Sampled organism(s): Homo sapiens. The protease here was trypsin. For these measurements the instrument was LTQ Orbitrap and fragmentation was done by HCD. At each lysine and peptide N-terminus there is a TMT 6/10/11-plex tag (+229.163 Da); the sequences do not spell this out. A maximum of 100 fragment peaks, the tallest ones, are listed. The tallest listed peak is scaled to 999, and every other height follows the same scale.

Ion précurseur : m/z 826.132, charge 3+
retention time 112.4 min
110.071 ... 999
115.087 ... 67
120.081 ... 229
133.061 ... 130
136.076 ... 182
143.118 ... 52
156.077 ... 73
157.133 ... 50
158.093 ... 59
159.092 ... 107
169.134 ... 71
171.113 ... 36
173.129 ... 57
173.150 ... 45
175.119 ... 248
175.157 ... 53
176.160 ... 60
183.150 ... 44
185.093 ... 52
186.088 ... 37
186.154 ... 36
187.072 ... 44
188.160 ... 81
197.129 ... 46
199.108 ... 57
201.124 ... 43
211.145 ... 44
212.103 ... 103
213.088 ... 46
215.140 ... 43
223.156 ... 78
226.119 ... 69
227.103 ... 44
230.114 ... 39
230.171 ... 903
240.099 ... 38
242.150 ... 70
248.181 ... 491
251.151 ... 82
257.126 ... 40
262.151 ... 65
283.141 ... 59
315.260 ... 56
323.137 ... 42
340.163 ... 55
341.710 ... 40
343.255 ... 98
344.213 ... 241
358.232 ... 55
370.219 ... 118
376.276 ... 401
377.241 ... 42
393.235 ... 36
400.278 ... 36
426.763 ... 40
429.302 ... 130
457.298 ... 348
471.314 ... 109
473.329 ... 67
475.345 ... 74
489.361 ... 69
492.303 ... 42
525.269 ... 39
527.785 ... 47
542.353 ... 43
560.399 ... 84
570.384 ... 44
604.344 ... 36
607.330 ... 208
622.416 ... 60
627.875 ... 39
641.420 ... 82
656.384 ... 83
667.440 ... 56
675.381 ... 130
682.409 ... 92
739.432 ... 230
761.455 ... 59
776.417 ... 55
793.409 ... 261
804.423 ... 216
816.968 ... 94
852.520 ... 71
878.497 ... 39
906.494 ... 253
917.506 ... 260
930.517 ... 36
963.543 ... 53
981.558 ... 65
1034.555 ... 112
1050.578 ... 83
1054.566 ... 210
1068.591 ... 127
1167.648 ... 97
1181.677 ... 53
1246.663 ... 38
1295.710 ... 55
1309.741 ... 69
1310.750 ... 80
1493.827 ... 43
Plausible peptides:
* NIPQGLESIQIHLEASAASLR (0.99)
Modifications: only the fixed ones
Molecular formula: C105[13C]4H183N30[15N]O34
Monoisotopic mass: 2475.3648 Da
Protein match: Midasin (MDN1, Q9NU22)
Protein positions: 2545-2565
Taxon: Homo sapiens
Residues whose order the peaks leave open: P3-Q4, S16-L20
Fragment annotation:
ion	m/z
Imm-H	110.071
y1-NH3	158.093
y1	175.119
internal ASA-H2O	212.103
internal ASA	230.114
intact tag	230.171
internal PQG	283.141
b1	344.213
a2	429.302
b2	457.298
internal PQGLE	525.269
y10++	527.785
y6	604.344
y7	675.381
b4	682.409
b5	739.432
y8	804.423
b6	852.520
y9	917.506
b7-H2O	963.543
b7	981.558
b8-H2O	1050.578
y10	1054.566
b8	1068.591
y11	1167.648
b9	1181.677
y12	1295.710
b10	1309.741
b10 isotope	1310.750